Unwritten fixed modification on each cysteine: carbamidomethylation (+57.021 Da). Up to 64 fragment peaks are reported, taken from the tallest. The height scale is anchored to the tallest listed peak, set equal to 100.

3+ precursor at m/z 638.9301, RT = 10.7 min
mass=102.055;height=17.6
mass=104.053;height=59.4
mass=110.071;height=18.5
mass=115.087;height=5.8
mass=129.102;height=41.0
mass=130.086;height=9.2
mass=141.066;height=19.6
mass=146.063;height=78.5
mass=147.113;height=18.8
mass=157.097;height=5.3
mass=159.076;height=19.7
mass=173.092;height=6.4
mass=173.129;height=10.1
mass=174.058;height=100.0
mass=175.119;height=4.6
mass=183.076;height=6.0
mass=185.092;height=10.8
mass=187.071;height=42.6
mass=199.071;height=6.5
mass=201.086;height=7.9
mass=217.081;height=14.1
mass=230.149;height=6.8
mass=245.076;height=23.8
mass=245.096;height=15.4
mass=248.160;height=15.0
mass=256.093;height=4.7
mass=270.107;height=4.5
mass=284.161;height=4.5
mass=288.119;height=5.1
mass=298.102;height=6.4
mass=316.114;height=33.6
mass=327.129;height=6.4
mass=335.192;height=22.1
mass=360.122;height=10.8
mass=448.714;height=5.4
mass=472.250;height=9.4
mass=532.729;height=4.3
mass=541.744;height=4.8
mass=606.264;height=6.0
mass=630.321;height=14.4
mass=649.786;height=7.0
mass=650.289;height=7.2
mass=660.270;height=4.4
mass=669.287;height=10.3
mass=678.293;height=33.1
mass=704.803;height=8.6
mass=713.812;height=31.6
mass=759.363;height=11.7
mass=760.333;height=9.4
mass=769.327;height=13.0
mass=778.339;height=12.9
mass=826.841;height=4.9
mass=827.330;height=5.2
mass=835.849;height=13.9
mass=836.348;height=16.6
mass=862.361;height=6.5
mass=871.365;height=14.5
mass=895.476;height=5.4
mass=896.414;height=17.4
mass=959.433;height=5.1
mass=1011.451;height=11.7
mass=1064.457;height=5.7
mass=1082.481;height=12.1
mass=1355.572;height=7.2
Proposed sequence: [Acetyl]-MADEAGSEADHEGTHSTK
Conf.: 99%
Lower-ranked matches: nothing close
Chemical formula: C75H115N23O34S; Monoisotopic mass: 1913.7697 Da; Mass error: -0.7 ppm; Observed mass: 1913.768 Da; Residues whose order the peaks leave open: G13-T14
Explained peaks: 102.055 immonium E, 104.053 immonium M, 110.071 immonium H, 129.102 y(1)-H2O, 130.086 y(1)-NH3, 141.066 internal GT-H2O, 146.063 a(1), 147.113 y(1), 159.076 internal GT, 173.092 internal EA-CO, 174.058 b(1), 183.076 internal EA-H2O, 187.071 internal AD, 199.071 internal SE-H2O, 201.086 internal EA, 217.081 internal SE, 230.149 y(2)-H2O, 245.076 internal DE, 245.096 b(2), 248.160 y(2), 270.107 internal SEA-H2O, 288.119 internal SEA, 298.102 internal ADE-H2O, 316.114 internal ADE, 335.192 y(3), 360.122 b(3), 448.714 y(8)++, 472.250 y(4), 541.744 y(10)++, 606.264 y(11)++, 630.321 y(6), 649.786 y(12)++, 650.289 y(12)++ isotope, 669.287 y(13)-H2O++, 678.293 y(13)++, 704.803 y(14)-H2O++, 713.812 y(14)++, 759.363 y(7), 769.327 y(15)-H2O++, 778.339 y(15)++, 826.841 y(16)-H2O++, 827.330 y(16)-NH3++, 835.849 y(16)++, 836.348 y(16)++ isotope, 862.361 y(17)-H2O++, 871.365 y(17)++, 896.414 y(8), 1011.451 y(9), 1064.457 y(10)-H2O, 1082.481 y(10), 1355.572 y(13)

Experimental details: Sample species: Homo sapiens. The sample: run type: fraction series; material: post-mortem brain tissue; clinical group: dementia; fraction: ERLIC fraction 13. Digestion was done with trypsin. For these spectra the fragmentation method was HCD.